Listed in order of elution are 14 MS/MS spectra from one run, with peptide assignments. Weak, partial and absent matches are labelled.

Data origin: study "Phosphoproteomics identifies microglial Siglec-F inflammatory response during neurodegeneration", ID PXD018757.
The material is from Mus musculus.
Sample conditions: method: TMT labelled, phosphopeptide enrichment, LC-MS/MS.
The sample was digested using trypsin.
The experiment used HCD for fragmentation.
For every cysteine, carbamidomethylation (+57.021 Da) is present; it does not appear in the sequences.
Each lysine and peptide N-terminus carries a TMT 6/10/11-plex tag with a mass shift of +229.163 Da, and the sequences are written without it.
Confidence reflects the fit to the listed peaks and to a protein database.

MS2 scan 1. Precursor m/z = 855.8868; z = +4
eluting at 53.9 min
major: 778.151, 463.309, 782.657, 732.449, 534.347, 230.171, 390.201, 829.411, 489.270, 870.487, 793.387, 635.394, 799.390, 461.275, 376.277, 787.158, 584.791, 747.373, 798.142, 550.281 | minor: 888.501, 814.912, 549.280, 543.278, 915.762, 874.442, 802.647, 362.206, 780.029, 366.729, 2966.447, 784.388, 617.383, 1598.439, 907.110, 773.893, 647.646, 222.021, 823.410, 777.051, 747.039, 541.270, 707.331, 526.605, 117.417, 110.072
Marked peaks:
376.277	y1 +K
463.309	y2 +S
534.347	y3 +A
635.394	y4 +T
732.449	y5 +P
366.729	y5²⁺
799.390	y13²⁺
390.201	b1 +C
489.270	b2 +V
829.411	b5 +PQD
550.281	b7²⁺ +NR
617.383	y4-H2O
888.501	y7-H3PO4
584.791	b8-H3PO4²⁺
362.206	a1
461.275	a2
110.072	imm(H)
230.171	cleaved tag
Proposed sequence: CVPQDNRS[Phospho]PHRS[Phospho]PVQSAESS[Phospho]PTASK (uncertain, 60%); CVPQDNRS[Phospho]PHRSPVQS[Phospho]AESS[Phospho]PTASK (outside chance, 20%); CVPQDNRS[Phospho]PHRS[Phospho]PVQSAES[Phospho]SPTASK (outside chance, 10%)
Protein match: Testis-expressed protein 2 (Tex2, Q6ZPJ0); Organism: Mus musculus

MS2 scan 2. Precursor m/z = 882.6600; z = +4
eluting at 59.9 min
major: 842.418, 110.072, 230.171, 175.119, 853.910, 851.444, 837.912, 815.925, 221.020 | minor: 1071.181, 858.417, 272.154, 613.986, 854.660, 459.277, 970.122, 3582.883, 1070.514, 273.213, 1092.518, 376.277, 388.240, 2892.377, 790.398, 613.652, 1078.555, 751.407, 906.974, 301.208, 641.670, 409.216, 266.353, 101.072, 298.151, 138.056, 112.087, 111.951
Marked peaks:
175.119	y1 +R
272.154	y4²⁺ +PRD
301.208	b1 +A
388.240	b2 +S
459.277	b3 +A
751.407	b11²⁺
815.925	b12²⁺ +E
851.444	b13²⁺ +A
613.652	b14³⁺ +H
273.213	a1
101.072	imm(Q)
110.072	imm(H)
112.087	imm(R-NH3)
230.171	cleaved tag
613.986	b14³⁺ 13C
Proposed sequence: ASAPGSSQNKDEAHM[Oxidation]ASSAEEAWS[Phospho]PRDR as its M+1 isotope (favoured, 65%); ASAPGSSQNKDEAHM[Oxidation]ASS[Phospho]AEEAWSPRDR as its M+1 isotope (outside chance, 10%); ASAPGSSQNKDEAHM[Oxidation]AS[Phospho]SAEEAWSPRDR as its M+1 isotope (outside chance, 10%)
Protein match: Erythrocyte membrane protein band 4.1 like 1 (Epb41l1, E9PV14); Organism: Mus musculus

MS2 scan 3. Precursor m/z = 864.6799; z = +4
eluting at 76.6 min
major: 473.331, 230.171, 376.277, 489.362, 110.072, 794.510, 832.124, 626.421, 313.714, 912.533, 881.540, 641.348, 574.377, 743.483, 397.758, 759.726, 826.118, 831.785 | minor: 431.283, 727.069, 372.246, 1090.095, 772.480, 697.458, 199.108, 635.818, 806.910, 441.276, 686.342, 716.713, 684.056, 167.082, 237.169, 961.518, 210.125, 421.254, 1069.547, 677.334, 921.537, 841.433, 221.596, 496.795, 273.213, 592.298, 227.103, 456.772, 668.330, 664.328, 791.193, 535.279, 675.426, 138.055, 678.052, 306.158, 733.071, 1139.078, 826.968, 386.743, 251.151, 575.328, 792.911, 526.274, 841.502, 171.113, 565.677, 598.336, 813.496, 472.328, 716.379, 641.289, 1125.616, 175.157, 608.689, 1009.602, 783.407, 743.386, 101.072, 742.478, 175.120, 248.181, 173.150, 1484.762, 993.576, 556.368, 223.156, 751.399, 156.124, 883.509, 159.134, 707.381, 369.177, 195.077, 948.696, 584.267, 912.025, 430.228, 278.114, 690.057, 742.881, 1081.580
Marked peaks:
376.277	y1 +K
473.331	y2 +P
237.169	y2²⁺
574.377	y3 +T
675.426	y4 +T
772.480	y5 +P
386.743	y5²⁺
826.968	b8²⁺
575.328	b9³⁺ +A
556.368	y3-H2O
841.502	y6-H3PO4
421.254	y6-H3PO4²⁺
912.533	y7-H3PO4
456.772	y7-H3PO4²⁺
743.483	b3-H3PO4
372.246	b3-H3PO4²⁺
813.496	b9-H3PO4²⁺
961.518	b11-H3PO4²⁺
883.509	internal PKEEVA
230.171	cleaved tag
Proposed sequence: KSS[Phospho]PKEEVAS[Phospho]EPEEAAS[Phospho]PTTPK (favoured, 80%); KS[Phospho]SPKEEVAS[Phospho]EPEEAAS[Phospho]PTTPK (outside chance, 15%)
Protein match: Nucleolar protein 56 (Nop56, Q9D6Z1); Organism: Mus musculus

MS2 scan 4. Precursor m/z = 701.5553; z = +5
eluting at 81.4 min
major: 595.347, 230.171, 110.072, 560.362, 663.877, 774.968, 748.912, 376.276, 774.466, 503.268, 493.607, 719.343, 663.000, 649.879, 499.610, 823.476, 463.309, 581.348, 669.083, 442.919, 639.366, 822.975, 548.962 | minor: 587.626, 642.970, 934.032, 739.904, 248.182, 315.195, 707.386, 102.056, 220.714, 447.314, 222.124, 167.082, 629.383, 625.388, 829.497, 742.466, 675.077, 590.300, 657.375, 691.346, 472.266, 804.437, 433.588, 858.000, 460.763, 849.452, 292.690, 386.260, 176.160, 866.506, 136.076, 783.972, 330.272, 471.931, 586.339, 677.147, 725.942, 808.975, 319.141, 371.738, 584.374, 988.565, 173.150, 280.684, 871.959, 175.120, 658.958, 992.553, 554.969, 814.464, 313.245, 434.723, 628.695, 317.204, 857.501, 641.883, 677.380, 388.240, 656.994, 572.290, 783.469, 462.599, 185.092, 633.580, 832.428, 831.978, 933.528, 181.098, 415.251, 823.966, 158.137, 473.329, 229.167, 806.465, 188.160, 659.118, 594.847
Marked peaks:
376.276	y1 +K
463.309	y2 +S
560.362	y3 +P
280.684	y3²⁺
317.204	b1 +S
388.240	b2 +A
503.268	b3 +D
590.300	b4 +S
719.343	b5 +E
832.428	b6 +L
595.347	b7²⁺ +K
663.877	b8²⁺ +H
442.919	b8³⁺
707.386	b9²⁺ +S
471.931	b9³⁺
629.383	y4-H3PO4
315.195	y4-H3PO4²⁺
742.466	y5-H3PO4
371.738	y5-H3PO4²⁺
829.497	y6-H3PO4
415.251	y6-H3PO4²⁺
725.942	y9-H3PO4²⁺
774.466	y10-H3PO4²⁺
572.290	b4-H2O
586.339	b7-H2O²⁺
748.912	b10-H3PO4²⁺
691.346	a5
804.437	a6
167.082	internal PS-H2O
185.092	internal PS
806.465	internal PTKYS
102.056	imm(E)
110.072	imm(H)
136.076	imm(Y)
230.171	cleaved tag
472.266	b9³⁺ 13C
774.968	y10-H3PO4²⁺ 13C
Proposed sequence: SADSELKHST[Phospho]PS[Phospho]PTKYSLS[Phospho]PSK (probable, 90%); SADSELKHS[Phospho]TPS[Phospho]PTKYSLS[Phospho]PSK (outside chance, 5%)
Modifications: phosphorylation on T10, phosphorylation on S12 and phosphorylation on S19; Bond coverage: 12 of 21; Protein match: E3 SUMO-protein ligase RanBP2 (Ranbp2, Q9ERU9); Organism: Mus musculus

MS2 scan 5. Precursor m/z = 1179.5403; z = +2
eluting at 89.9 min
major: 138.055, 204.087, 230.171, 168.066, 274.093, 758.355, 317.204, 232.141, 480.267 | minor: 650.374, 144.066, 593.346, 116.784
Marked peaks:
232.141	y2 +GR
758.355	y7
317.204	b1 +S
480.267	b2 +Y
593.346	b3 +L
650.374	b4 +G
230.171	cleaved tag
Proposed sequence: SYLGPGS[Phospho]TSPLDN[Deamidated]SNNPNGR as its M+1 isotope (uncertain, 40%); SYLGPGS[Phospho]TSPLDNSNNPN[Deamidated]GR as its M+1 isotope (outside chance, 20%); SYLGPGSTS[Phospho]PLDNSNNPNGR as its M+2 isotope (outside chance, 15%); SYLGPGS[Phospho]TSPLDNSNNPNGR as its M+2 isotope (outside chance, 5%)

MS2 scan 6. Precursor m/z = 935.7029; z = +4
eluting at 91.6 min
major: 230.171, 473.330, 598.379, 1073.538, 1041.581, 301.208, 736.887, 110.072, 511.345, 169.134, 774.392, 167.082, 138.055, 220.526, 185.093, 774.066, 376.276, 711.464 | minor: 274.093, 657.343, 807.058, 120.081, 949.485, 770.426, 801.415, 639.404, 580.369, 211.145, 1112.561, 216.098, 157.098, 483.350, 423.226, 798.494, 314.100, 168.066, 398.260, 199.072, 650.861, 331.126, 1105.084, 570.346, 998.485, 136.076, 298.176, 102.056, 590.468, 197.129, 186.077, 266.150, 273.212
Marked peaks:
376.276	y1 +K
473.330	y2 +P
301.208	b1 +A
398.260	b2 +P
511.345	b3 +I
598.379	b4 +S
711.464	b5 +L
798.494	b6 +S
1041.581	b8 +QD
639.404	y4-H3PO4
580.369	b4-H2O
273.212	a1
483.350	a3
298.176	internal PIS
331.126	internal SQD
230.171	cleaved tag
Proposed sequence: APISLSQDPS[Phospho]PPLNGSTTSCGPDRRTPS[Phospho]PK as its M+1 isotope (outside chance, 30%); APISLSQDPSPPLNGSTTSCGPDRRT[Phospho]PS[Phospho]PK as its M+1 isotope (outside chance, 25%); APISLSQDPSPPLNGS[Phospho]TTSCGPDRRTPS[Phospho]PK as its M+1 isotope (outside chance, 5%); APISLSQDPSPPLNGSTTS[Phospho]CGPDRRTPS[Phospho]PK as its M+1 isotope (outside chance, 5%)

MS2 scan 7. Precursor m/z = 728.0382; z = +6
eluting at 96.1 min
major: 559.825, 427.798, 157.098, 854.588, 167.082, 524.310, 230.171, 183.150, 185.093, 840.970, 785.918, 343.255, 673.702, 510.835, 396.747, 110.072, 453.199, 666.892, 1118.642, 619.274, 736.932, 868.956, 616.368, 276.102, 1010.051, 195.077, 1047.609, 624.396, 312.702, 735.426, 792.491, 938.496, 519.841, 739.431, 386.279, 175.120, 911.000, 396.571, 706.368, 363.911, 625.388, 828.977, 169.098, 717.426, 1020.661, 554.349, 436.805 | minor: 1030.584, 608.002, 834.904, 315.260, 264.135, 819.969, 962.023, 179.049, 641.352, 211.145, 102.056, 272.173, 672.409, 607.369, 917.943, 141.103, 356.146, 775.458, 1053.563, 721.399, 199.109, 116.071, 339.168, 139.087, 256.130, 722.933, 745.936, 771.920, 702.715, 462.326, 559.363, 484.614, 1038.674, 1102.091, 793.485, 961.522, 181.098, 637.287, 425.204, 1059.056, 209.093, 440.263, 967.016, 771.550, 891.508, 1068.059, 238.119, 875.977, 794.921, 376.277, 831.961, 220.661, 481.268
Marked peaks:
175.120	y1 +R
272.173	y2 +P
624.396	y5 +PVR
312.702	y5²⁺
792.491	y7 +PA
396.747	y7²⁺
440.263	y8²⁺ +S
1047.609	y10 +PA
524.310	y10²⁺
1118.642	y11 +A
559.825	y11²⁺
616.368	y12²⁺ +L
666.892	y13²⁺ +T
735.426	y14²⁺ +H
840.970	y16²⁺ +PN
706.368	y20³⁺
343.255	b1 +I
771.550	b3 +AK
386.279	b3²⁺
794.921	b10²⁺
607.369	y5-NH3
775.458	y7-NH3
1030.584	y10-NH3
831.961	y16-H2O²⁺
911.000	y18-H3PO4²⁺
961.522	y19-H3PO4²⁺
1010.051	y20-H3PO4²⁺
1053.563	y21-H3PO4²⁺
1102.091	y22-H3PO4²⁺
854.588	b4-H3PO4
427.798	b4-H3PO4²⁺
1038.674	b6-H3PO4
519.841	b6-H3PO4²⁺
721.399	b9-H2O²⁺
745.936	b10-H3PO4²⁺
785.918	b10-H2O²⁺
917.943	b12-H2O²⁺
315.260	a1
141.103	internal AP-CO
157.098	internal PS-CO
167.082	internal PS-H2O
169.098	internal AP
181.098	internal PT-H2O
183.150	internal PL-CO
185.093	internal PS
199.109	internal PT
211.145	internal PL
238.119	internal PAS-H2O
256.130	internal PAS
356.146	internal PEE
453.199	internal PPEE
637.287	internal PSPPEE
102.056	imm(E)
110.072	imm(H)
230.171	cleaved tag
962.023	y19-H3PO4²⁺ 13C
Proposed sequence: IAKT[Phospho]PSPPEEPS[Phospho]PLPSPTAS[Phospho]PNHTLAPASPAPVRPR (uncertain, 55%); IAKT[Phospho]PSPPEEPSPLPS[Phospho]PTAS[Phospho]PNHTLAPASPAPVRPR (outside chance, 15%); IAKTPS[Phospho]PPEEPS[Phospho]PLPSPTAS[Phospho]PNHTLAPASPAPVRPR (outside chance, 10%); IAKT[Phospho]PS[Phospho]PPEEPSPLPSPTAS[Phospho]PNHTLAPASPAPVRPR (outside chance, 5%)

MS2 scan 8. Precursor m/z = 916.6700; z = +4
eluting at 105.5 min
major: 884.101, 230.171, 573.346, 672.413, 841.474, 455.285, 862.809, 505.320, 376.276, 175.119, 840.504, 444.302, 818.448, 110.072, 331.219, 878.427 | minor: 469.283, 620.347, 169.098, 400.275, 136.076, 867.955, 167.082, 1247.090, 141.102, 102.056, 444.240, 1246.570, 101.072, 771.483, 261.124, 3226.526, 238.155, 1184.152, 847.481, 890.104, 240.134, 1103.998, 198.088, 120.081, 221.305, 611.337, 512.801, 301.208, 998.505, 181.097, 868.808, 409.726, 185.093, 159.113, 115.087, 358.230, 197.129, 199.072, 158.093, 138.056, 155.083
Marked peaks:
376.276	y1 +K
505.320	y2 +E
620.347	y3 +D
818.448	y5 +PT
409.726	y5²⁺
331.219	b1 +T
444.302	b2 +L
573.346	b3 +E
672.413	b4 +V
771.483	b5 +V
444.240	y6-H3PO4²⁺
840.504	b6-H3PO4
1103.998	b19-H2O²⁺
101.072	imm(Q)
102.056	imm(E)
110.072	imm(H)
136.076	imm(Y)
230.171	cleaved tag
Proposed sequence: TLEVVS[Phospho]PSQS[Phospho]VTGSAGHTPYYQS[Phospho]PTDEK (uncertain, 60%); TLEVVS[Phospho]PSQS[Phospho]VTGSAGHT[Phospho]PYYQSPTDEK (outside chance, 10%); TLEVVS[Phospho]PS[Phospho]QSVTGSAGHTPYYQS[Phospho]PTDEK (outside chance, 5%)

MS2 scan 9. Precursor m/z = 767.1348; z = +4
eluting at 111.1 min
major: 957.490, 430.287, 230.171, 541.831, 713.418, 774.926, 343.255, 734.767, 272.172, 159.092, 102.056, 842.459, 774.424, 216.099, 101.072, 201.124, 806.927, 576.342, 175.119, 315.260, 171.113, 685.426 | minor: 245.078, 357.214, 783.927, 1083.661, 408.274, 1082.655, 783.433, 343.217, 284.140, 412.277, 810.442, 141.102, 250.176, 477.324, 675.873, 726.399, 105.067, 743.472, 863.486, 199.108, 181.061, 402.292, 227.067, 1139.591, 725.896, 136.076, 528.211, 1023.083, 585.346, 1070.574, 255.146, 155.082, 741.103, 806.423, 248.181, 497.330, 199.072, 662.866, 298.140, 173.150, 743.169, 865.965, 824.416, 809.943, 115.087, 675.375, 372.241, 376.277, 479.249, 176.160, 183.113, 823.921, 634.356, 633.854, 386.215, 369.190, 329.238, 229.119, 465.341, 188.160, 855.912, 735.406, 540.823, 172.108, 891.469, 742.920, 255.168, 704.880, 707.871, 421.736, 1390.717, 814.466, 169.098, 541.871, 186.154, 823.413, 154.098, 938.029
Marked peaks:
175.119	y1 +R
272.172	y2 +P
386.215	y3 +N
743.472	y4 +K
372.241	y4²⁺
1082.655	y7 +PLE
541.831	y7²⁺
343.255	b1 +L
430.287	b2 +S
713.418	b4 +PW
842.459	b5 +E
957.490	b6 +D
1070.574	b7 +L
255.146	y2-NH3
369.190	y3-NH3
576.342	y8-H3PO4²⁺
633.854	y9-H3PO4²⁺
806.423	y12-H3PO4²⁺
412.277	b2-H2O
1139.591	b8-H2O
315.260	a1
402.292	a2
685.426	a4
814.466	a5
141.102	internal AP-CO
169.098	internal AP
171.113	internal PT-CO
183.113	internal LS-H2O
199.108	internal PT
201.124	internal LS
216.099	internal SQ
227.067	internal ED-H2O
229.119	internal DL
245.078	internal ED
284.140	internal PW
528.211	internal PWED
101.072	imm(Q)
102.056	imm(E)
159.092	imm(W)
230.171	cleaved tag
634.356	y9-H3PO4²⁺ 13C
1083.661	y7 13C
Proposed sequence: LSPWEDLSQAPTM[Oxidation]DS[Phospho]PLEKNPR (secure, 98%)
Modifications: oxidation on M13 and phosphorylation on S15; Bond coverage: 11 of 21; Protein match: Phospholipid phosphatase-related protein type 2 (Plppr2, Q8VCY8); Organism: Mus musculus

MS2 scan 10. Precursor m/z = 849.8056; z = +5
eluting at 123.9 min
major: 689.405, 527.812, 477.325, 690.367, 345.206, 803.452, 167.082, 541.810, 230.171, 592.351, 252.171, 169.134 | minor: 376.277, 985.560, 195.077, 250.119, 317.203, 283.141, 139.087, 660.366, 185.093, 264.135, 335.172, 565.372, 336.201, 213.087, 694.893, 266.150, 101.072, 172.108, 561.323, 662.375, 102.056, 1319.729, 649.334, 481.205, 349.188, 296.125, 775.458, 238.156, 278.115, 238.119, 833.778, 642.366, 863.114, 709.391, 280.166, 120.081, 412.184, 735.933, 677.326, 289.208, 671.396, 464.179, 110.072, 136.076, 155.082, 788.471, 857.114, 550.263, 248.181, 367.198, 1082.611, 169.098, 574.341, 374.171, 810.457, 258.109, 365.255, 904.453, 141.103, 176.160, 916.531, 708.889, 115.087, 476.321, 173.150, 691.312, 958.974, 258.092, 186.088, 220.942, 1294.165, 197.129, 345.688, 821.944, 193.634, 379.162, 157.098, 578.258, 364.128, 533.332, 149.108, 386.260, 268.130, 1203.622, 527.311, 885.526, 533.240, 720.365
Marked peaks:
376.277	y1 +K
477.325	y2 +T
592.351	y3 +D
689.405	y4 +P
345.206	y4²⁺
788.471	y5 +V
885.526	y6 +P
720.365	y18³⁺
317.203	b1 +S
561.323	b3 +PF
690.367	b4 +E
803.452	b5 +I
916.531	b6 +I
574.341	y3-H2O
671.396	y4-H2O
336.201	y4-H2O²⁺
985.560	b7-H3PO4
1082.611	b8-H3PO4
289.208	a1
386.260	a2
533.332	a3
662.375	a4
775.458	a5
141.103	internal PA-CO
155.082	internal PG
157.098	internal PS-CO
167.082	internal PS-H2O
169.098	internal PA
169.134	internal VP-CO
185.093	internal PS
186.088	internal GQ
197.129	internal VP
213.087	internal PD
258.109	internal QE
266.150	internal PPA
283.141	internal PGQ
364.128	internal S[Phospho]PV
374.171	internal PFE
412.184	internal PGQE
101.072	imm(Q)
102.056	imm(E)
120.081	imm(F)
230.171	cleaved tag
Proposed sequence: SPFEIIS[Phospho]PPAS[Phospho]PPEM[Oxidation]TGQRVPSAPGQES[Phospho]PVPDTK (uncertain, 55%); SPFEIIS[Phospho]PPASPPEM[Oxidation]TGQRVPS[Phospho]APGQES[Phospho]PVPDTK (outside chance, 10%); SPFEIIS[Phospho]PPAS[Phospho]PPEM[Oxidation]TGQRVPS[Phospho]APGQESPVPDTK (outside chance, 10%); SPFEIIS[Phospho]PPASPPEM[Oxidation]T[Phospho]GQRVPSAPGQES[Phospho]PVPDTK (outside chance, 5%)
Protein match: Microtubule-associated protein 1A (Map1a, Q9QYR6); Organism: Mus musculus

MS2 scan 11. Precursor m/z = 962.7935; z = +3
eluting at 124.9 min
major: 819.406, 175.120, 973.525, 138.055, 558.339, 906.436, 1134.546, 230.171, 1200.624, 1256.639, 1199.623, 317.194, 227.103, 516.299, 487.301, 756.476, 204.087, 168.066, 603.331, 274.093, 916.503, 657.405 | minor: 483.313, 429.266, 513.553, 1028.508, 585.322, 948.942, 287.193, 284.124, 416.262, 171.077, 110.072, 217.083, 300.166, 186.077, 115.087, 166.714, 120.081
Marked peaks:
175.120	y1 +R
317.194	y3 +AA
416.262	y4 +V
487.301	y5 +A
558.339	y6 +A
657.405	y7 +V
756.476	y8 +V
916.503	y9 +C
973.525	y10 +G
1199.623	y12 +PE
1256.639	y13 +G
287.193	b1 +G
429.266	b3 +AA
516.299	b4 +S
603.331	b5 +S
819.406	b7 +TD
906.436	b8 +S
1134.546	b10 +LD
300.166	y3-NH3
585.322	b5-H2O
217.083	internal TD
227.103	internal PE
284.124	internal GPE
230.171	cleaved tag
1200.624	y12 13C
Proposed sequence: GAASSTDSLDTLS[Phospho]NGPEGCVVAAVAAR as its M+1 isotope (uncertain, 40%); GAASSTDSLDT[Phospho]LSN[Deamidated]GPEGCVVAAVAAR (outside chance, 30%); GAASSTDSLDT[Phospho]LSNGPEGCVVAAVAAR as its M+1 isotope (outside chance, 25%)
Protein match: Neurofilament heavy polypeptide (Nefh, P19246); Organism: Mus musculus

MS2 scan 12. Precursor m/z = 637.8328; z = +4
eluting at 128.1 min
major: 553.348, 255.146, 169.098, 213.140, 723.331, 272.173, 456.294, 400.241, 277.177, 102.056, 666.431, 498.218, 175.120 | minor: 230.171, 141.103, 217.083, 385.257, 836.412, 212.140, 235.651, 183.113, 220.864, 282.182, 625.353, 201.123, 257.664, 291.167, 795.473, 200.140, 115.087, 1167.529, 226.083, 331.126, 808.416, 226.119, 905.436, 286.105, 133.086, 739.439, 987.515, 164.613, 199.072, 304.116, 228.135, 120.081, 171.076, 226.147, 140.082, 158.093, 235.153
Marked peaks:
175.120	y1 +R
272.173	y2 +P
385.257	y3 +I
456.294	y4 +A
553.348	y5 +P
277.177	y5²⁺
666.431	y6 +L
795.473	y7 +E
498.218	b2 +TS[Phospho]
723.331	b4 +PQ
836.412	b5 +L
158.093	y1-NH3
255.146	y2-NH3
400.241	b2-H3PO4
625.353	b4-H3PO4
905.436	b6-H2O
808.416	a5
141.103	internal PA-CO
169.098	internal PA
183.113	internal LS-H2O
199.072	internal SE-H2O
200.140	internal NL-CO
201.123	internal LS
217.083	internal SE
226.119	internal PQ
228.135	internal NL
282.182	internal LPA
286.105	internal TSD-H2O
304.116	internal TSD
331.126	internal SEN
102.056	imm(E)
230.171	cleaved tag
Proposed sequence: TS[Phospho]PQLSENLGTSDLELPAIPR as its M+1 isotope (probable, 85%); T[Phospho]SPQLSENLGTSDLELPAIPR as its M+1 isotope (outside chance, 10%)
Modifications: phosphorylation on S2; Bond coverage: 10 of 20; Protein match: Rho GTPase-activating protein 21 (Arhgap21, Q6DFV3); Organism: Mus musculus

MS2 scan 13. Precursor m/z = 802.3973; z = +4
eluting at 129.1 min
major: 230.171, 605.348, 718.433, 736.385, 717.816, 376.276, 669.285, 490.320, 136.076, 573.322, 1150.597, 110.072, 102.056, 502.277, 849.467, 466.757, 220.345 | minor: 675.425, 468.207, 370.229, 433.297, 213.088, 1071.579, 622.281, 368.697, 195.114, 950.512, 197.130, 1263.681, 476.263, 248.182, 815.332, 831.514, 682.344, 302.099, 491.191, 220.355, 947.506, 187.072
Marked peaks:
376.276	y1 +K
490.320	y2 +N
605.348	y3 +D
736.385	y4 +M
368.697	y4²⁺
573.322	b5
1071.579	b19²⁺
102.056	imm(E)
230.171	cleaved tag
Proposed sequence: GAGTGGLGLAVEGPSEAKMS[Phospho]CMDNK as its M+2 isotope (uncertain, 45%); GAGTGGLGLAVEGPS[Phospho]EAKMSCMDNK as its M+2 isotope (outside chance, 30%); GAGT[Phospho]GGLGLAVEGPSEAKMSCMDNK as its M+2 isotope (outside chance, 10%)
Protein match: Filamin-A (Flna, Q8BTM8); Organism: Mus musculus

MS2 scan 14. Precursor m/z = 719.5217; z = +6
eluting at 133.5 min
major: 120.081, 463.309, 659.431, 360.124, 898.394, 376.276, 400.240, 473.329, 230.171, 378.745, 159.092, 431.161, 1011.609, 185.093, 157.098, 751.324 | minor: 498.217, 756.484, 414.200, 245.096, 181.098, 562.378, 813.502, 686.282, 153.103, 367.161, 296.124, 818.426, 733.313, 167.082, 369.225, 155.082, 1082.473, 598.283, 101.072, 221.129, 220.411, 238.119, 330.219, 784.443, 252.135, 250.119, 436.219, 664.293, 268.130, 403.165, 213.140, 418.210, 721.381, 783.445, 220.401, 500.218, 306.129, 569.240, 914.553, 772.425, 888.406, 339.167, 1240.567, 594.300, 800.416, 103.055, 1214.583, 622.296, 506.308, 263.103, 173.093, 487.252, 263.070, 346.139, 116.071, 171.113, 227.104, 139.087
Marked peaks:
376.276	y1 +K
463.309	y2 +S
562.378	y3 +V
659.431	y4 +P
330.219	y4²⁺
756.484	y5 +P
378.745	y5²⁺
813.502	y6 +G
914.553	y7 +T
1011.609	y8 +P
506.308	y8²⁺
721.381	y12²⁺
498.217	b2 +TS[Phospho]
400.240	b2-H3PO4
664.293	b4-H2O
751.324	b5-H2O
818.426	b6-H3PO4
898.394	b6-H2O
1082.473	b8-H2O
155.082	internal PG
157.098	internal PS-CO
167.082	internal PS-H2O
173.093	internal TA
185.093	internal PS
245.096	internal PM[Oxidation]
252.135	internal PPG
263.070	internal M[Oxidation]D
263.103	internal FD
339.167	internal PGPS
360.124	internal PM[Oxidation]D
414.200	internal PSTQ
431.161	internal PM[Oxidation]DA
436.219	internal PPGPS
598.283	internal PSPSTQ
622.296	internal PPGPSW
101.072	imm(Q)
120.081	imm(F)
159.092	imm(W)
230.171	cleaved tag
Proposed sequence: TS[Phospho]PSSFPSPSTQPPGPSWTATFDTVPM[Oxidation]DAPTGPPVSK as its M+1 isotope (favoured, 80%); T[Phospho]SPSSFPSPSTQPPGPSWTATFDTVPM[Oxidation]DAPTGPPVSK as its M+1 isotope (outside chance, 10%)
Protein match: Serine/threonine-protein phosphatase 6 regulatory subunit 1 (Ppp6r1, Q7TSI3); Organism: Mus musculus